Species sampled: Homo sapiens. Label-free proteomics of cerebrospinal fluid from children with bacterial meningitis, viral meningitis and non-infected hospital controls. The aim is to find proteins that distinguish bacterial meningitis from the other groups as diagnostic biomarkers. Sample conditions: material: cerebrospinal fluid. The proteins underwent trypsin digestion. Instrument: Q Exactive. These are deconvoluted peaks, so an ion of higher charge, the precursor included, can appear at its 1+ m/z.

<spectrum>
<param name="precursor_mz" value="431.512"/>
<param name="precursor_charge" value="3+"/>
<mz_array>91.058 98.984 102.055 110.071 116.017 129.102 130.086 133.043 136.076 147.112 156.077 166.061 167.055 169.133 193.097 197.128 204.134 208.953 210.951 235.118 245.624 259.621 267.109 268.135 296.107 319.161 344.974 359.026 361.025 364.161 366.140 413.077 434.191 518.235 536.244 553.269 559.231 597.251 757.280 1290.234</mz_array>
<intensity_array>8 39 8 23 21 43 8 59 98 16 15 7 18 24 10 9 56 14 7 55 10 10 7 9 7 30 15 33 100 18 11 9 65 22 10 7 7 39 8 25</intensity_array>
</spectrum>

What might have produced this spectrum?
PHEATC(+57.02)YDDGK
ID confidence: 99%
Competing matches: n/a

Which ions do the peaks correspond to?
102.055  immonium E
110.071  immonium H
129.102  y1-H2O
130.086  y1-NH3
133.043  immonium C(cam)
136.076  immonium Y
147.112  y1
204.134  y2
235.118  b2
259.621  b5-H2O^2+
267.109  internal HE
319.161  y3
364.161  b3
434.191  y4
518.235  b5-H2O
536.244  b5
597.251  y5
757.280  y6

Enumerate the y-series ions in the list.
y1, y2, y3, y4, y5 and y6.

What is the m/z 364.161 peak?
Ion: b3. m/z: 364.161. Corresponds to the first 3 residues (PHE), charge 1+.